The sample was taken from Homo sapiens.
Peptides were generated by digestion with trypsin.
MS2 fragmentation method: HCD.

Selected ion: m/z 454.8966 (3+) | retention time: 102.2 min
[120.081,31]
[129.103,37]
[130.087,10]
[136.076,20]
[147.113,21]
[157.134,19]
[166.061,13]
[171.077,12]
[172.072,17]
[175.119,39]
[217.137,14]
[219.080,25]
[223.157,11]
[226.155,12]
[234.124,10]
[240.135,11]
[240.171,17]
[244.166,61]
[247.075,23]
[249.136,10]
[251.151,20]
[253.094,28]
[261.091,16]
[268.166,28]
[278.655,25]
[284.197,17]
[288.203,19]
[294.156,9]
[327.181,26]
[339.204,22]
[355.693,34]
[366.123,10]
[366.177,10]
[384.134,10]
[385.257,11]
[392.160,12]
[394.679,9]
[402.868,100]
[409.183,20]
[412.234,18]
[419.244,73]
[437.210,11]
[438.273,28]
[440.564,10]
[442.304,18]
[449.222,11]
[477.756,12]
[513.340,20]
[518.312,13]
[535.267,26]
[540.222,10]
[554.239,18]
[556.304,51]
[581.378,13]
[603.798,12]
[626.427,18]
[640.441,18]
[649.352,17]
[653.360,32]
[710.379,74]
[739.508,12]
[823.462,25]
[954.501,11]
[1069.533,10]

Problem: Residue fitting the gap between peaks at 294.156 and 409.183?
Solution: Peak-to-peak difference 115.027; matches aspartate (D), residue mass 115.027.

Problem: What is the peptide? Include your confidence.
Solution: (carb)-LHDMLGPHMLR
Probability correct: 99%
Alternative assignments: -

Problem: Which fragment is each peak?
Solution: 129.103 = a1; 175.119 = y1; 219.080 = DM-CO internal; 247.075 = DM internal; 253.094 = HD internal; 268.166 = LGP internal; 278.655 = y4(2+); 288.203 = y2; 294.156 = b2; 327.181 = y5(2+); 355.693 = y6(2+); 384.134 = HDM internal; 402.868 = y10(3+); 409.183 = b3; 412.234 = y7(2+); 419.244 = y3; 449.222 = precursor-NH3(3+); 477.756 = y8(2+); 535.267 = y9(2+); 540.222 = b4; 556.304 = y4; 603.798 = y10(2+); 653.360 = y5; 710.379 = y6; 823.462 = y7; 954.501 = y8; 1069.533 = y9